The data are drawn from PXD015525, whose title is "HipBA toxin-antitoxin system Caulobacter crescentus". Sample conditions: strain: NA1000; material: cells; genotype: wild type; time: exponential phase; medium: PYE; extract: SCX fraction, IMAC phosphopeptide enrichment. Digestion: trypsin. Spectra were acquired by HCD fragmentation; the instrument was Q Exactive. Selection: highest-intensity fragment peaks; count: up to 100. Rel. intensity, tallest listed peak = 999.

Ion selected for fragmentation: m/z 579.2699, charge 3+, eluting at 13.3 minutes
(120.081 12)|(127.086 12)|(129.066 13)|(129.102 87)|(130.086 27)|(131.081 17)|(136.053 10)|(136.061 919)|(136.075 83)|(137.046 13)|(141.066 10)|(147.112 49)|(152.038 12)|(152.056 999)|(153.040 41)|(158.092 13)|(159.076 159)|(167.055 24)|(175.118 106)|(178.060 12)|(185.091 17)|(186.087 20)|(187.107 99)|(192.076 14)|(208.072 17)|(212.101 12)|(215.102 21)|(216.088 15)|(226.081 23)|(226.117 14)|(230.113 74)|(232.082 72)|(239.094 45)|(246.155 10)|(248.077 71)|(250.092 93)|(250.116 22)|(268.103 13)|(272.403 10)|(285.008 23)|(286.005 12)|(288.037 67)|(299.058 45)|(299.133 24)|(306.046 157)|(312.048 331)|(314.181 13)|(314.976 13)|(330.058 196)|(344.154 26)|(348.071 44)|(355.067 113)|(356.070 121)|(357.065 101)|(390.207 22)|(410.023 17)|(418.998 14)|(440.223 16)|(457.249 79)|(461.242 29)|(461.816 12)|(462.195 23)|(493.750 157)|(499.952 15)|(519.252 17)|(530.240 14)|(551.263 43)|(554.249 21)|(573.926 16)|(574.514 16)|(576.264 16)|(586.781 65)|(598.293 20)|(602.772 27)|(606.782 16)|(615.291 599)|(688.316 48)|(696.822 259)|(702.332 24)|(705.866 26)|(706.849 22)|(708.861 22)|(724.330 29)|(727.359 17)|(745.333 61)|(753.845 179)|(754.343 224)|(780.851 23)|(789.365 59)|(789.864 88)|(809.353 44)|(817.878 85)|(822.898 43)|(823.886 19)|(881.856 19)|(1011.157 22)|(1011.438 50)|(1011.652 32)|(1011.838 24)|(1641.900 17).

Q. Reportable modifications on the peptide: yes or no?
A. None.

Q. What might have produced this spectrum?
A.
  TGANYGADNQMRPGQR (almost certain, 99%)

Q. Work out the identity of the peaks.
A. 131.081 [a2+] | 136.075 [imm. Y] | 141.066 [b2-H2O+] | 158.092 [y1-NH3+] | 159.076 [b2+] | 175.118 [y1+] | 212.101 [b3-H2O+] | 230.113 [b3+] | 344.154 [b4+] | 440.223 [y4-NH3+] | 457.249 [y4+] | 493.750 [y8++] | 551.263 [y9++] | 586.781 [y10++] | 606.782 [y11-NH3++] | 615.291 [y11++] | 688.316 [y12-NH3++] | 696.822 [y12++] | 727.359 [y6-NH3+] | 745.333 [y13-NH3++] | 753.845 [y13++] | 754.343 [y13++ iso1] | 780.851 [y14-NH3++] | 789.365 [y14++] | 789.864 [y14++ iso1] | 809.353 [y15-NH3++] | 817.878 [y15++]

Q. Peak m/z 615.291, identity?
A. The peak at m/z 615.291 is assigned to y11++, which represents the last 11 residues (GADNQMRPGQR), charge 2+.